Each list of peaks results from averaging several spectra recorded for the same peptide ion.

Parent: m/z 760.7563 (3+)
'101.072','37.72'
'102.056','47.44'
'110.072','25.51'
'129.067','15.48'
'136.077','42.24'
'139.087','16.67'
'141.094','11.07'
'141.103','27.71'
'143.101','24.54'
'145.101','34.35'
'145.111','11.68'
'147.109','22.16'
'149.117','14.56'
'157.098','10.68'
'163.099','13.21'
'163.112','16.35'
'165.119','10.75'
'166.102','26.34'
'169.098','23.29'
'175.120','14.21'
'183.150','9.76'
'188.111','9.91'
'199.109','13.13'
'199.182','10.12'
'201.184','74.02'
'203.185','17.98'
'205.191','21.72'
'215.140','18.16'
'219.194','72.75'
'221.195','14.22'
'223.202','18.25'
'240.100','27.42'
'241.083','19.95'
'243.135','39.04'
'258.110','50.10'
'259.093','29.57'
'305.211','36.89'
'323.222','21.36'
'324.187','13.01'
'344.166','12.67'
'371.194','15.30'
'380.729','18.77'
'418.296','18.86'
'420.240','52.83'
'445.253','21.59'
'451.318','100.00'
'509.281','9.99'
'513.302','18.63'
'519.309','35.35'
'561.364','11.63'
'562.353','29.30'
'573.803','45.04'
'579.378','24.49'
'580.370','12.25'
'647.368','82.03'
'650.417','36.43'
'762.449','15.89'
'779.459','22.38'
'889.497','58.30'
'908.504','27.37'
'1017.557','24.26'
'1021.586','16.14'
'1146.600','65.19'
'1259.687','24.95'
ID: [+304.2054]-DVQLEQELLEEAQK[+304.2054]
Confidence: near certain
Modified residues: an iTRAQ 8-plex tag on the N-terminus and an iTRAQ 8-plex tag on K14; Elemental formula: C85[13C]14H166N24[15N]2O34; Calculated monoisotopic mass: 2279.2470 Da; Share of listed intensity explained: 42%; Bond coverage: 12 of 13; Order not shown by the fragments: L4-E5
Fragment annotation: 101.072 -> imm. Q | 102.056 -> imm. E | 305.211 -> tag ion | 371.194 -> int(QLE) | 420.240 -> b1 | 451.318 -> y1 | 519.309 -> b2 | 561.364 -> y2-H2O | 562.353 -> y2-NH3 | 579.378 -> y2 | 647.368 -> b3 | 650.417 -> y3 | 779.459 -> y4 | 889.497 -> b5 | 908.504 -> y5 | 1017.557 -> b6 | 1021.586 -> y6 | 1146.600 -> b7 | 1259.687 -> b8

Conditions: Taxonomy: Escherichia coli. Fragmentation | HCD.